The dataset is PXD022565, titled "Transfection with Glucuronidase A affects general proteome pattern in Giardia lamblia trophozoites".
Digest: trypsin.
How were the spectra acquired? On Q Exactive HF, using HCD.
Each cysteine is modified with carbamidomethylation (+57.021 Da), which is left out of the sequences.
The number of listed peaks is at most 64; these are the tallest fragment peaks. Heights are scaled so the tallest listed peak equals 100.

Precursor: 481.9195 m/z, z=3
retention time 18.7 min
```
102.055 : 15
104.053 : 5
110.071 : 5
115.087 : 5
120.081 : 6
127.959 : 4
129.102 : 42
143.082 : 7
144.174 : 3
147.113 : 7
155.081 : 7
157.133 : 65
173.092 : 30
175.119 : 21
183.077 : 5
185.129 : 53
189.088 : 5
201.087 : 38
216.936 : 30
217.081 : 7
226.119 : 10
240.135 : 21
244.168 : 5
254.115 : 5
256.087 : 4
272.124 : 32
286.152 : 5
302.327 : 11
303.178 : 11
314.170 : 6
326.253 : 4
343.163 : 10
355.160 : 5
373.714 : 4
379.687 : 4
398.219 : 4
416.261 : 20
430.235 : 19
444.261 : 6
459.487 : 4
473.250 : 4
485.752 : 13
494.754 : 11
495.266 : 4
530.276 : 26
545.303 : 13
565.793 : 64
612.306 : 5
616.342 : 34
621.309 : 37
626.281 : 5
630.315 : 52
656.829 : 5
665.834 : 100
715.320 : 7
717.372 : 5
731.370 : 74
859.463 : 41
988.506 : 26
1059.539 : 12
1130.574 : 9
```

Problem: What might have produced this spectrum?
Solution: IAEAAEKDAELQR (0.99)

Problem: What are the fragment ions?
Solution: 665.834 (y12^2), 731.370 (y6), 157.133 (a2), 565.793 (y10^2), 185.129 (b2), 630.315 (y11^2), 859.463 (y7), 201.087 (internal AE), 621.309 (y11-H2O^2), 616.342 (y5), 272.124 (internal AEA), 173.092 (internal AE-CO), 530.276 (y9^2), 988.506 (y8), 175.119 (y1), 416.261 (y3), 430.235 (y7^2), 102.055 (immonium E), 545.303 (y4), 485.752 (y8-H2O^2), 1059.539 (y9), 494.754 (y8^2), 303.178 (y2), 343.163 (internal AEAA), 1130.574 (y10), 143.082 (internal AA), 314.170 (b3), 656.829 (y12-H2O^2), 254.115 (internal AEA-H2O), 183.077 (internal AE-H2O), 286.152 (y2-NH3), 115.087 (internal AA-CO)

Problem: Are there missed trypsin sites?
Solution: Yes; the enzyme missed 1, after K7.

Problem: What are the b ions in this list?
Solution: b2 and b3.

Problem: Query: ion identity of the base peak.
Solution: m/z 665.834 represents y12^2, namely the last 12 residues (AEAAEKDAELQR), charge 2+.